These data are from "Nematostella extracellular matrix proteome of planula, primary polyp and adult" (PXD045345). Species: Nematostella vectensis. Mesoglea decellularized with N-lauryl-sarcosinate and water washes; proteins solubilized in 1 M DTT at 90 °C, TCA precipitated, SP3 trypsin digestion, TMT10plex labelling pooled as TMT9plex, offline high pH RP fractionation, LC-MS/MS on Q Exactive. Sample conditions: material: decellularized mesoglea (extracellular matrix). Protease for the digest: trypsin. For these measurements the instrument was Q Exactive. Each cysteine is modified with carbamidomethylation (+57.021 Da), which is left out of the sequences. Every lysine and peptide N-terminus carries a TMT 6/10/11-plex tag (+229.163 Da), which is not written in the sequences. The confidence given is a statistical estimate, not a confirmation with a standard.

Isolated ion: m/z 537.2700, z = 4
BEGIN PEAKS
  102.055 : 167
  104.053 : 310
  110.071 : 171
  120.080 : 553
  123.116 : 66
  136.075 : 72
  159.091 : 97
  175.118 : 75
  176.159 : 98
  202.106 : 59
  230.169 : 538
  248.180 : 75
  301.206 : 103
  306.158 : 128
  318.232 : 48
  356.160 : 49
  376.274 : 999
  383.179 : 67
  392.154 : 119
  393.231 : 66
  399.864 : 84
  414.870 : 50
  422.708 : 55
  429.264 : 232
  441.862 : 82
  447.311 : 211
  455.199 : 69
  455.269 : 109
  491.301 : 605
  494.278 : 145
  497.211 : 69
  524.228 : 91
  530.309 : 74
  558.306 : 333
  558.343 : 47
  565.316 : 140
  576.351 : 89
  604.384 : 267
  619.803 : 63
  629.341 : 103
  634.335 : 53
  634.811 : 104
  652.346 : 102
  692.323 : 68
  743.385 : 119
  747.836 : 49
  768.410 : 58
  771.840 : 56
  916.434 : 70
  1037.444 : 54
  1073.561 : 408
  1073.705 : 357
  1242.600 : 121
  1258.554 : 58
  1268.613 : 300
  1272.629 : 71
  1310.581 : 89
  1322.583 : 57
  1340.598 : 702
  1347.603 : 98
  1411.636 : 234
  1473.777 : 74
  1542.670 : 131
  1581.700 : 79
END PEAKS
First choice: AQEANMSLLDAMLDK and a calcium ion in place of two protons (+37.947 Da), position not fixed by the fragments - 90%
Observed mass: 2145.051 Da
Peak assignments:
376.274 → y1
491.301 → y2
604.384 → y3
1272.629 → y9
301.206 → b1
429.264 → b2
558.306 → b3
629.341 → b4
743.385 → b5
1340.598 → b10
1411.636 → b11
1542.670 → b12
1322.583 → b10-H2O
530.309 → a3
102.055 → E immonium
104.053 → M immonium
230.169 → whole tag